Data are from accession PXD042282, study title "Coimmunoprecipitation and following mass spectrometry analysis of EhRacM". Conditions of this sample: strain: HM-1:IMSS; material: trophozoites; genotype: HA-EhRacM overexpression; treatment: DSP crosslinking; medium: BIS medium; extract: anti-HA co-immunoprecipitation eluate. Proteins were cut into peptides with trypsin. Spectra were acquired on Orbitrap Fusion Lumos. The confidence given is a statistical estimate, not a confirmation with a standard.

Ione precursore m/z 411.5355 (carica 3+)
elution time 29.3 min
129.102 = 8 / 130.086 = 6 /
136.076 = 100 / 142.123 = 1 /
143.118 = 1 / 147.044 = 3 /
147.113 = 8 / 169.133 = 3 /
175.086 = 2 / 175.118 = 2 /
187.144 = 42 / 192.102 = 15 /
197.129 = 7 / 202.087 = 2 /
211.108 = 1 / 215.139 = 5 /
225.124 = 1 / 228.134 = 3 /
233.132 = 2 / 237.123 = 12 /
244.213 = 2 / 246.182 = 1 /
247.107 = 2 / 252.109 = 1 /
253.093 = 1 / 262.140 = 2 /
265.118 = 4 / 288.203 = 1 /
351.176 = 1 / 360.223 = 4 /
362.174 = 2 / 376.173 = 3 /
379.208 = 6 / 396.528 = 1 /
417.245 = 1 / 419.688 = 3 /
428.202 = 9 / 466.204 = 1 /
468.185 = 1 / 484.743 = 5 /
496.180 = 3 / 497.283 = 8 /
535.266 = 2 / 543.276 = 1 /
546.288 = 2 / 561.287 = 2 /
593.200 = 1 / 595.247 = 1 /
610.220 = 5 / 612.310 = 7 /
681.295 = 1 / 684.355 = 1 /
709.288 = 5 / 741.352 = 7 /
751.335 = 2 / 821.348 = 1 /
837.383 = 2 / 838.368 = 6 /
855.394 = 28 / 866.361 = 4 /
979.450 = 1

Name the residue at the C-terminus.
K, lysine.

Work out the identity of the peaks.
147.113: y(1), 246.182: y(2), 360.223: y(3), 497.283: y(4), 612.310: y(5), 741.352: y(6), 855.394: y(7), 428.202: y(7) 2+, 484.743: y(8) 2+, 535.266: y(9) 2+, 265.118: b(2), 129.102: y(1)-H2O, 130.086: y(1)-NH3, 362.174: y(6)-H2O 2+, 837.383: y(7)-H2O, 838.368: y(7)-NH3, 419.688: y(7)-NH3 2+, 247.107: b(2)-H2O, 237.123: a(2), 187.144: int TI-CO, 197.129: int TI-H2O, 215.139: int TI, 228.134: int IN, 252.109: int HN, 253.093: int DH, 351.176: int HNV, 466.204: int DHNV, 496.180: int NEDH, 136.076: immonium Y

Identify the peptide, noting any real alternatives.
YTINEDHNVK
ID confidence: 99%